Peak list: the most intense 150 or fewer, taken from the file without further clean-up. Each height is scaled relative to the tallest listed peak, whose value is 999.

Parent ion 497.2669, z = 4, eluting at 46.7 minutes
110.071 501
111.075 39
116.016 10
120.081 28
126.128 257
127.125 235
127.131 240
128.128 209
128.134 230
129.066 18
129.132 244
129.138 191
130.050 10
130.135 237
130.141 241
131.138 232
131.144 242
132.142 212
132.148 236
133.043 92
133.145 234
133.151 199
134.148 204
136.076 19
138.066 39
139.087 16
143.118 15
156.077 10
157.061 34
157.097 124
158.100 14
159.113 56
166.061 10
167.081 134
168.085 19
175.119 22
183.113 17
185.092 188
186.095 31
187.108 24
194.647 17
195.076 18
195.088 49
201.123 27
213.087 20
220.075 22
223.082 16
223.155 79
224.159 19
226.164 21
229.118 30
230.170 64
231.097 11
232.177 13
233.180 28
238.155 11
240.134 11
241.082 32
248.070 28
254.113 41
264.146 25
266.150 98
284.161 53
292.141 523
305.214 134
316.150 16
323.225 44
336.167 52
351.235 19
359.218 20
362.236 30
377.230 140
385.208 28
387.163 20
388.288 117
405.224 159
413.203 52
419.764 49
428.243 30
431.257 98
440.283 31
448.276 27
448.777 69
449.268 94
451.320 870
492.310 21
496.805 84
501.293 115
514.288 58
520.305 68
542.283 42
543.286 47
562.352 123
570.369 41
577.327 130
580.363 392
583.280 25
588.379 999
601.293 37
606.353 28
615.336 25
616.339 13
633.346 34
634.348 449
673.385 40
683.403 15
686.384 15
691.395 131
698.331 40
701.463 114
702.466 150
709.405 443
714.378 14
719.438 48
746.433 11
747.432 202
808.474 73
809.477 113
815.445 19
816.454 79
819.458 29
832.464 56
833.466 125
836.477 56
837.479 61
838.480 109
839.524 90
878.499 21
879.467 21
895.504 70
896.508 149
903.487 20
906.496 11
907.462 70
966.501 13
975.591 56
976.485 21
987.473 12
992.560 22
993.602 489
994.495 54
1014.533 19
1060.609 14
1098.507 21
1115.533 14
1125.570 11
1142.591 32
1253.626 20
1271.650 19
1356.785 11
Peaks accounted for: 126.128 (tag reporter); 127.125 (tag reporter); 127.131 (tag reporter); 128.128 (tag reporter); 128.134 (tag reporter); 129.132 (tag reporter); 129.138 (tag reporter); 130.135 (tag reporter); 130.141 (tag reporter); 131.138 (tag reporter); 131.144 (tag reporter); 132.142 (tag reporter); 132.148 (tag reporter); 133.043 (immonium C(cam)); 133.145 (tag reporter); 133.151 (tag reporter); 134.148 (tag reporter); 226.164 (y1++); 266.150 (int(PSV-H2O)); 284.161 (int(PSV)); 305.214 (tag ion); 316.150 (int(SVE)); 362.236 (b1); 413.203 (int(PSVE)); 431.257 (b2-H2O); 449.268 (b2); 451.320 (y1); 492.310 (a3); 520.305 (b3); 562.352 (y2-H2O); 577.327 (b4); 580.363 (y2); 606.353 (a5); 634.348 (b5); 691.395 (y3-H2O); 709.405 (y3); 719.438 (a6); 747.432 (b6); 808.474 (y4); 879.467 (a7); 895.504 (y5); 907.462 (b7); 966.501 (a8); 976.485 (b8-H2O); 992.560 (y6); 994.495 (b8)
Likeliest peptide: [+304.2071]-GSAGGLC[+57.0215]SPSVEEK[+304.2071]
Chance of being right: 99%
Other candidates: none in contention
Calculated mass: 1985.0385 Da | Cleavages seen: 13 of 13 | Source protein: Bri3 binding protein (Bri3bp, Q5U3Z5) | Protein's organism: Rattus norvegicus | Stretches of unproven order: none

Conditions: The origin of the sample is Rattus norvegicus. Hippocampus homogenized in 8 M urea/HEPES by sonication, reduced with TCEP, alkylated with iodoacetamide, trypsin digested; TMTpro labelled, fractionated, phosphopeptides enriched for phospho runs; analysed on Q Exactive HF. Enzyme used for proteolysis: trypsin. Recorded on Q Exactive HF.